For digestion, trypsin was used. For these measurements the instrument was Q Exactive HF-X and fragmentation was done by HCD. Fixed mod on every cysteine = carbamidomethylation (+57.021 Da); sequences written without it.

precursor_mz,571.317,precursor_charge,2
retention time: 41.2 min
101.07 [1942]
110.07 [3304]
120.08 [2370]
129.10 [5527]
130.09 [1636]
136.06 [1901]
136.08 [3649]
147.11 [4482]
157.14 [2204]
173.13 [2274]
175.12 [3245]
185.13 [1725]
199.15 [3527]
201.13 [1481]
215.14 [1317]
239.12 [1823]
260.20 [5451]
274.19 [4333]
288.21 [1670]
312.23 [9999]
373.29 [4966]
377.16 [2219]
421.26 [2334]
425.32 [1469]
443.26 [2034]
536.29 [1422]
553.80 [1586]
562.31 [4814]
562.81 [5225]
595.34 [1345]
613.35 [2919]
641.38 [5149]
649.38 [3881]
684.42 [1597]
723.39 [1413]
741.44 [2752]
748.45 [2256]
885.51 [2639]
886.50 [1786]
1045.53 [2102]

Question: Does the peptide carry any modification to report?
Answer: Nope.

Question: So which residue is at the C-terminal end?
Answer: R, that is, arginine.

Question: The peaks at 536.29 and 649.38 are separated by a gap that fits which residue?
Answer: A gap of 113.09 fits leucine or isoleucine (L/I), residue mass 113.08.

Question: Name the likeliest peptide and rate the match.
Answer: QQHVIDVFR
Assignment confidence: almost certain
Could also be: none close

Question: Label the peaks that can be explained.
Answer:
a1+ 101.07
immonium H 110.07
immonium F 120.08
y1+ 175.12
b2-H2O+ 239.12
b3-NH3+ 377.16
y3+ 421.26
y7++ 443.26
y4+ 536.29
precursor-H2O++ 562.31
precursor-NH3++ 562.81
y5+ 649.38
y6+ 748.45
y7+ 885.51

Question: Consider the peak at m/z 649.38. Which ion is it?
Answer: m/z 649.38 is due to y5+, that is, the last 5 residues (IDVFR), charge 1+.

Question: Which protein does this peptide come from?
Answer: 23S rRNA (Uracil(1939)-C(5))-methyltransferase RlmD (CNY62_10250, A0A1D2LG05, Brochothrix thermosphacta), residues 101 to 109; the same sequence is also encoded elsewhere (other genes: 1).

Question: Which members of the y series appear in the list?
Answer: y1, y3, y4, y5, y6 and y7.

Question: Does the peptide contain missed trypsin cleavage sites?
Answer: None present.